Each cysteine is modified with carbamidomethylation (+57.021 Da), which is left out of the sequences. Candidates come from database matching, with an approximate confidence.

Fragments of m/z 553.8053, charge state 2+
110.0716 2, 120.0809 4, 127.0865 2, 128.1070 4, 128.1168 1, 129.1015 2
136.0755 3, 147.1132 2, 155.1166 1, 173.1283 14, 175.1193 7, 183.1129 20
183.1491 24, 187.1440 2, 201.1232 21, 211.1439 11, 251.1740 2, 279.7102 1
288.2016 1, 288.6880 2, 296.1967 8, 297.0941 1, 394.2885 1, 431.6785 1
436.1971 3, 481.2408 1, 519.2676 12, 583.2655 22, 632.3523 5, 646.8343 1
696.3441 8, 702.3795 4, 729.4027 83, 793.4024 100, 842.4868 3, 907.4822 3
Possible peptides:
1. VTIPIFNM[+15.9949]R (secure, 99%)
Precursor error: +0.6 ppm; Backbone bonds with an ion: 6 of 8; Organism: Danio rerio; Neutral mass: 1105.596 Da
Assigned peaks: {"120.0809": "immonium F", "173.1283": "a2", "175.1193": "y1", "183.1129": "b2-H2O", "183.1491": "IP-CO internal", "201.1232": "b2", "211.1439": "IP internal", "296.1967": "b3-H2O", "436.1971": "y3", "519.2676": "y4-CH4SO", "583.2655": "y4", "632.3523": "y5-CH4SO", "696.3441": "y5", "729.4027": "y6-CH4SO", "793.4024": "y6", "842.4868": "y7-CH4SO"}

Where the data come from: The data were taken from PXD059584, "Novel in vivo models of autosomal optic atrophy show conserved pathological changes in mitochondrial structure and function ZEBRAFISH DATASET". Organism(s): Danio rerio. The sample: material: larval heads. Digestion enzyme: trypsin. Recorded on Q Exactive. Fragment peaks have been charge-reduced to 1+ wherever their charge could be determined.